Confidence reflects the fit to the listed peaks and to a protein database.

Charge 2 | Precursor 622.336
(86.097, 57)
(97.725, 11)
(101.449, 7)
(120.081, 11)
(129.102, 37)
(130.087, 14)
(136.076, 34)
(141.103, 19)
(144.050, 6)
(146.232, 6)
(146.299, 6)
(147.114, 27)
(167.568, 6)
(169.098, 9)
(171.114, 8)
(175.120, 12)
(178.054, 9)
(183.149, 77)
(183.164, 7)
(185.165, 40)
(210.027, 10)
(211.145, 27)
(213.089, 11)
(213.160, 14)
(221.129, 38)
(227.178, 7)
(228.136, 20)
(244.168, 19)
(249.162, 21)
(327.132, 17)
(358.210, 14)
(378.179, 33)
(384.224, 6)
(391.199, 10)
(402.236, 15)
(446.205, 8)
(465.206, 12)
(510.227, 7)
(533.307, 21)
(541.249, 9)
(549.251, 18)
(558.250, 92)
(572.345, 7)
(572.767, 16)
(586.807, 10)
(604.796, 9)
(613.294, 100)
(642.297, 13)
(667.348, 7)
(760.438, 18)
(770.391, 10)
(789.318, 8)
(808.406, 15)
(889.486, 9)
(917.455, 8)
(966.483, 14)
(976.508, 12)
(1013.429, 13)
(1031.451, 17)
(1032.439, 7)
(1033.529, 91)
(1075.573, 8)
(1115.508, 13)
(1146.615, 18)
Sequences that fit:
  PIGSENITGISR - 99%
PTMs: none; Chemical formula: C52H90N16O19; Calculated mass: 1242.6568 Da; Intensity explained: 28%; Bonds covered: 7 of 11; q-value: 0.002; Source protein: Adenylosuccinate lyase (purB, Q99SX9); Residues the ladder does not order: N6-I7, T8-S11
Ion assignments:
86.10 → imm. L/I
175.12 → y1
183.15 → a2
211.15 → b2
358.21 → y3-NH3
533.31 → y5
760.44 → y7
889.49 → y8
976.51 → y9
1033.53 → y10
1146.62 → y11

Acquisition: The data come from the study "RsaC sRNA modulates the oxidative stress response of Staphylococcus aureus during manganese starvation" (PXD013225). Derived from Staphylococcus aureus. Sample details: material: cytoplasmic proteins; method: label-free nanoLC-MS/MS. Cleaved with trypsin.